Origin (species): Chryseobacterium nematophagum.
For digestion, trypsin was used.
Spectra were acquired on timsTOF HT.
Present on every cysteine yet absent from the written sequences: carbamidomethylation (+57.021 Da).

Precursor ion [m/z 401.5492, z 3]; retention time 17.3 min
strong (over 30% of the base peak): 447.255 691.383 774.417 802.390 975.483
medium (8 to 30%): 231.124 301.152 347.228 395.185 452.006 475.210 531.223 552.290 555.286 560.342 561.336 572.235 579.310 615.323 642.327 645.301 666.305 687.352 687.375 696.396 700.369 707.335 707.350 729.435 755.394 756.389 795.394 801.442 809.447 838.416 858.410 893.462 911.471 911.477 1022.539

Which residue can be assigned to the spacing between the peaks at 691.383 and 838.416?
The gap amounts to 147.033; the matching residue is methionine (M) with oxidation at residue mass 147.035.

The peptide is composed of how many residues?
Number of residues: 10.

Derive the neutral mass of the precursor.
1201.626 Da [(m/z − 1.00728) × 3].

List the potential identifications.
VKHM[Oxidation]MISNVK
Match probability: 90%
Other candidates: VKHMM[Oxidation]ISNVK [10%]

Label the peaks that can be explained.
  447.26 y4
  560.34 y5 +I
  691.38 y6 +M
  838.42 y7 +M[Oxidation]
  975.48 y8 +H
  552.29 y9^2+ +K
  756.39 b6
  774.42 y7-CH4SO
  911.48 y8-CH4SO
  579.31 b5-CH4SO
  893.46 b8-CH4SO
  301.15 int. SNV

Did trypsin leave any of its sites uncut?
1 in total, after K2.